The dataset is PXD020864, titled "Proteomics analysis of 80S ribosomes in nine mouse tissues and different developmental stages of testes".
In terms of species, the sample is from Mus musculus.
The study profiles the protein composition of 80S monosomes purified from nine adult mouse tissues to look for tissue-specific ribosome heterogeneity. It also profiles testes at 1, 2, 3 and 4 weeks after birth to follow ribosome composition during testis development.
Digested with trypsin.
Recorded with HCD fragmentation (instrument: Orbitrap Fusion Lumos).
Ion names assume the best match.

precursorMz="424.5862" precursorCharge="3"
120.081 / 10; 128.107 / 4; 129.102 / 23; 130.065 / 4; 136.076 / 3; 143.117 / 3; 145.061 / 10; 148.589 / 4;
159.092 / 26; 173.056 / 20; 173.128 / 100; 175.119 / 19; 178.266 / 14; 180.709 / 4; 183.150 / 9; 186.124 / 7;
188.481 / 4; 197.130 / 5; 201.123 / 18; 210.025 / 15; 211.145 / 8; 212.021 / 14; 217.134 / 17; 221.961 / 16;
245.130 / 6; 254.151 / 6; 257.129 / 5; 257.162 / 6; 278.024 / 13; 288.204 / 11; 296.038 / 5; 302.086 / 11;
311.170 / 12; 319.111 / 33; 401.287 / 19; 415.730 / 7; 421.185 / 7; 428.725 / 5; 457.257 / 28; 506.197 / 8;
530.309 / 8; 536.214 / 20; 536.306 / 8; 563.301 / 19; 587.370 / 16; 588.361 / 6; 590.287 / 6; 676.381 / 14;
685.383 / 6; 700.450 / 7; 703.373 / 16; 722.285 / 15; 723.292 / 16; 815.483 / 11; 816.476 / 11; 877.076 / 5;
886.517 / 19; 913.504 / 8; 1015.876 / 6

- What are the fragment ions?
  y(1) +R at 175.119, y(2) +I at 288.204, y(3) +L at 401.287, y(4) +W at 587.370, y(5) +I at 700.450, y(6) +D at 815.483, y(7) +A at 886.517, b(2) +TV at 201.123, b(7) at 685.383, a(2) at 173.128, int(GKA) at 257.162, immonium W at 159.092

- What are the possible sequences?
  TVGKADIWLIR [99%]

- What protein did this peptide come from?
  UDP-glucuronosyltransferase 2A3 (Ugt2a3, Q8BWQ1), residues 249 to 259.

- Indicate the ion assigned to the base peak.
  m/z 173.128: a(2), the first 2 residues (TV), charge 1+, minus CO.

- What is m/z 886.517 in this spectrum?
  m/z 886.517 is y(7): the last 7 residues (ADIWLIR), charge 1+.

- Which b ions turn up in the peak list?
  b2 and b7.